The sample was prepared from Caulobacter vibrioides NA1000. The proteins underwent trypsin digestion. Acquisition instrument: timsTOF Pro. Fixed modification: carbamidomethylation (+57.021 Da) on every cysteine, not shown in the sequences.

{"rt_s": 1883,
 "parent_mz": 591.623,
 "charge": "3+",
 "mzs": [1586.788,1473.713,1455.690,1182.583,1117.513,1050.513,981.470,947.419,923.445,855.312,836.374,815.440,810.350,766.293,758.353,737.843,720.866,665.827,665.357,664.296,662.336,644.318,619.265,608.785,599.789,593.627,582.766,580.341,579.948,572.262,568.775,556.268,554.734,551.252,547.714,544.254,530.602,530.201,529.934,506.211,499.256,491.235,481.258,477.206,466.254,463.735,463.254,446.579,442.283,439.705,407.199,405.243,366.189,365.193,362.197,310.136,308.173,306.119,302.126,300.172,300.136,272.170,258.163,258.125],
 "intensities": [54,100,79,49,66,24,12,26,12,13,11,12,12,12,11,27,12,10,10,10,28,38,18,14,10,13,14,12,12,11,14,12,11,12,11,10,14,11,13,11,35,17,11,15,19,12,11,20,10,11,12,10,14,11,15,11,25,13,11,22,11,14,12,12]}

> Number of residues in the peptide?
16 amino acid residues.

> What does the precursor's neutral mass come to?
It comes to 1771.847 Da, via (m/z − 1.00728) × 3.

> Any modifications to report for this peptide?
Modifications to report: none.

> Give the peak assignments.
ion	m/z
AVH internal	308.173
y3	362.197
AVHG internal	365.193
y4-H2O	481.258
y4	499.256
b11++	556.268
y11-H2O++	599.789
y11++	608.785
y12++	644.318
y5	662.336
y8	923.445
y10	1117.513
y13-H2O	1455.690
y13	1473.713
y14	1586.788

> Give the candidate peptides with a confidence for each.
GELWAVHGGGFYHSQK (0.99)